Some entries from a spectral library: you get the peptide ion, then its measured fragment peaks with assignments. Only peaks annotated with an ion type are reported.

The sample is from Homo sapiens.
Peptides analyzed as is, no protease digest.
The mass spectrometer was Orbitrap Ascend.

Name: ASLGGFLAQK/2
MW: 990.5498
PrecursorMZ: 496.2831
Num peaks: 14
120.0809 68 imm F
129.1026 6 y1-H2O
147.1132 3 y1
159.0768 3 b2
254.1505 6 b3-H2O
258.1453 4 y2-NH3
346.2098 7 y3
417.2477 7 y8²⁺
459.2943 5 y4
606.3608 4 y5
663.3813 22 y6
720.4042 100 y7
827.4490 4 b9-H2O
833.4901 28 y8
Posterior probability: 99%